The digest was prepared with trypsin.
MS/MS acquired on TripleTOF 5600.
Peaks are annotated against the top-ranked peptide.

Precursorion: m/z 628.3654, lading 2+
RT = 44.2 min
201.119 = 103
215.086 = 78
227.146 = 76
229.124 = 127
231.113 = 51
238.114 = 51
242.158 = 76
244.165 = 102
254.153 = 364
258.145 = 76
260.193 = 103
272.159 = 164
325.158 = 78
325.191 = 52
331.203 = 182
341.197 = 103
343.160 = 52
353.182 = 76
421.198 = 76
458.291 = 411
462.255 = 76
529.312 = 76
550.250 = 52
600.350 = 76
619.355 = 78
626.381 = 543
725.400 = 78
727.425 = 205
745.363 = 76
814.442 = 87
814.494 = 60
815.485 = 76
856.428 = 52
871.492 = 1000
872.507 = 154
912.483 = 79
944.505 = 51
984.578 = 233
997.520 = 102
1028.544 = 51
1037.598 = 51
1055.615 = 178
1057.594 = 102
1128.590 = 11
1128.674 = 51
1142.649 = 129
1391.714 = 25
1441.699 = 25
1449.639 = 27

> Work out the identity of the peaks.
260.193,y2
458.291,y4
626.381,y6
727.425,y7
871.492,y9
984.578,y10
1055.615,y11
1142.649,y12
201.119,b2
272.159,b3
1037.598,y11-H2O
254.153,b3-H2O
244.165,a3
619.355,parent-H2O²⁺
258.145,LGS internal
343.160,GSTP internal

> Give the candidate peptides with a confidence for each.
* LSALGSTPAPTIK (confidence 99%)

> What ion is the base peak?
The peak at m/z 871.492 belongs to y9, i.e. the last 9 residues (GSTPAPTIK), charge 1+.

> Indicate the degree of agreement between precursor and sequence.
Computed m/z 628.3665, giving -1.7 ppm error.

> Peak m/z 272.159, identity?
The peak at m/z 272.159 comes from b3, that is, the first 3 residues (LSA), charge 1+.